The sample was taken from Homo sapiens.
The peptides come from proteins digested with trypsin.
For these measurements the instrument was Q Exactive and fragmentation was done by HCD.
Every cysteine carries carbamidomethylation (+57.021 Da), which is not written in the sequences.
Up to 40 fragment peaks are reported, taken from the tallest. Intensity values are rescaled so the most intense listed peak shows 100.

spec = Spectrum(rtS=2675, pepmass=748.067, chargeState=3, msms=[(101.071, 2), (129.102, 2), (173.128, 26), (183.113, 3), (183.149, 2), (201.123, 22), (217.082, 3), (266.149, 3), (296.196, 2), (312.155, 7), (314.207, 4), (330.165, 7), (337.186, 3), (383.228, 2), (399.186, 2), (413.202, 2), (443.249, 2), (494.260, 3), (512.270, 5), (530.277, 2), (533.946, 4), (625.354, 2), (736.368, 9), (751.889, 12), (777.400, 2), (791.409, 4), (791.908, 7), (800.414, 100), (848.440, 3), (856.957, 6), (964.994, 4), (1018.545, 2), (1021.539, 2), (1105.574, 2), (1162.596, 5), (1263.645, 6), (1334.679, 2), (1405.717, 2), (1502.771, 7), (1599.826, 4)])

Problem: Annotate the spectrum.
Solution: {"777.40": "y6+", "848.44": "y7+", "1018.55": "y9+", "1105.57": "y10+", "1162.60": "y11+", "1263.65": "y12+", "1334.68": "y13+", "1405.72": "y14+", "1502.77": "y15+", "751.89": "y15++", "1599.83": "y16+", "800.41": "y16++", "856.96": "y17++", "964.99": "y19++", "1021.54": "y20++", "201.12": "b2+", "314.21": "b3+", "530.28": "b5+", "129.10": "y1-H2O+", "330.17": "y5-NH3++", "791.41": "y16-H2O++", "791.91": "y16-NH3++", "183.11": "b2-H2O+", "296.20": "b3-H2O+", "383.23": "b4-H2O+", "512.27": "b5-H2O+", "625.35": "b6-H2O+", "173.13": "a2+", "217.08": "int. SE", "266.15": "int. PPA", "337.19": "int. PPAA", "443.25": "int. LSEL"}

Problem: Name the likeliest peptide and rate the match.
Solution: TVLSELPPAATGSGLATNVCRK - 99%

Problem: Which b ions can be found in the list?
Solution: b2, b3 and b5.

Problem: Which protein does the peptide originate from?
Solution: Cullin-associated NEDD8-dissociated protein 2 (CAND2, O75155), residues 112 to 133.

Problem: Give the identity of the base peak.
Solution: The peak at m/z 800.414 comes from y16++, that is, the last 16 residues (PPAATGSGLATNVCRK), charge 2+.